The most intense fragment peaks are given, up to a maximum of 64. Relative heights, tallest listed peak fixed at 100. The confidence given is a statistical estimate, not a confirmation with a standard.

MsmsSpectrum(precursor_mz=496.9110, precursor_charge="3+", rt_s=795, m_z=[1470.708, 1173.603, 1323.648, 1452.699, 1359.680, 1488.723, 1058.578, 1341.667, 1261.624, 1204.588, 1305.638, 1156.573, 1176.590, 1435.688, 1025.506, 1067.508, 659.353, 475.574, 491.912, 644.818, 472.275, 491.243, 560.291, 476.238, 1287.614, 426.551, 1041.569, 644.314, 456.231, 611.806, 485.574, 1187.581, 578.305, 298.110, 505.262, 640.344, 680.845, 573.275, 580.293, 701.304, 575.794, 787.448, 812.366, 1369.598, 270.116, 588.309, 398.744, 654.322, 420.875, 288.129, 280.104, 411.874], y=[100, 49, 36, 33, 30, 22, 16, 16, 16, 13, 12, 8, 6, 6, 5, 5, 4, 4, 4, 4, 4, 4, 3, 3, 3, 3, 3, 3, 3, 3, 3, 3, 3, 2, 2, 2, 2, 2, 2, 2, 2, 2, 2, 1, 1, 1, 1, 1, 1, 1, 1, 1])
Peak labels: 560.291 -> y4; 659.353 -> y5; 787.448 -> y6; 472.275 -> y7^2; 1058.578 -> y8; 1173.603 -> y9; 1359.680 -> y10; 611.806 -> b9^2; 1323.648 -> b10; 1156.573 -> y9-17; 578.305 -> y9-18^2; 1341.667 -> y10-18; 298.110 -> b2-18; 812.366 -> b6-18; 1204.588 -> b9-18; 1305.638 -> b10-18; 288.129 -> a2; 491.243 -> prec-17^3; 1488.723 -> prec
Peptide: EWDDRKVRHTF - 99%
Precursor error: -10.6 ppm
Bond coverage: 9 of 10
From protein: Protein lifeguard 3 (TMBIM1, Q969X1)
Organism: Homo sapiens
Precursor neutral mass: 1487.711 Da
Stretches of unproven order: R8-H9

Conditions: The sample was obtained from Homo sapiens. Conditions of this sample: material: pleural effusion cells; clinical group: epithelioid malignant pleural mesothelioma; extract: HLA class I peptides (W6/32 immunoprecipitation). Take into account that no protease digestion was applied to these peptides. Instrument of acquisition: Bruker Daltonics timsTOF series.